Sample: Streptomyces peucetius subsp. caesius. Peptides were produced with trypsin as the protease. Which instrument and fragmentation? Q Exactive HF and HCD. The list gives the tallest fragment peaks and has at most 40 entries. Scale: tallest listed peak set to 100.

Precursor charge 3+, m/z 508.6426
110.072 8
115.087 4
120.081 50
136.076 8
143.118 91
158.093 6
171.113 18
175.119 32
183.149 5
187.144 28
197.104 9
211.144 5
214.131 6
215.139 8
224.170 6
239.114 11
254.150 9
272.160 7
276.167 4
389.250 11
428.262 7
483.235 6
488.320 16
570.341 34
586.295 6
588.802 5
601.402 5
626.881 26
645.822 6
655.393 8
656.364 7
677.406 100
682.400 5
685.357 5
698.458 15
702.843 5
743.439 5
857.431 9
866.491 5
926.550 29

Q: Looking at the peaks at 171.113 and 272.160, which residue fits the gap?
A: With a residue mass of 101.048, threonine (T) matches the gap of 101.047.

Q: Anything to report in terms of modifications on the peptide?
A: No, none.

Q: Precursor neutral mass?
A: It comes to 1522.906 Da, via (m/z − 1.00728) × 3.

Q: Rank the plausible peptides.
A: GITIGRPMPLVLTR
Assignment confidence: 99%

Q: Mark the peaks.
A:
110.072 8 ?
115.087 4 ?
120.081 50 ?
136.076 8 ?
143.118 91 a2
158.093 6 y1-NH3
171.113 18 b2
175.119 32 y1
183.149 5 internal-PL-CO
187.144 28 internal-IT-CO
197.104 9 ?
211.144 5 internal-PL
214.131 6 internal-GR
215.139 8 internal-IT
224.170 6 ?
239.114 11 ?
254.150 9 b3-H2O
272.160 7 b3
276.167 4 y2
389.250 11 y3
428.262 7 internal-TIGR
483.235 6 ?
488.320 16 y4
570.341 34 y10²⁺
586.295 6 ?
588.802 5 ?
601.402 5 y5
626.881 26 y11²⁺
645.822 6 ?
655.393 8 ?
656.364 7 ?
677.406 100 y12²⁺
682.400 5 ?
685.357 5 ?
698.458 15 y6
702.843 5 ?
743.439 5 ?
857.431 9 ?
866.491 5 ?
926.550 29 y8

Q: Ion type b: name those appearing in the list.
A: b2 and b3.

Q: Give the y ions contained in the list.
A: y1, y2, y3, y4, y5, y6, y8, y10, y11 and y12.

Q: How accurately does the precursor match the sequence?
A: Against the calculated m/z of 508.6412, the error is +2.8 ppm.

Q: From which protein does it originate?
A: Bifunctional protein FolD (folD, A0ABY6IAA0), residues 167 to 180.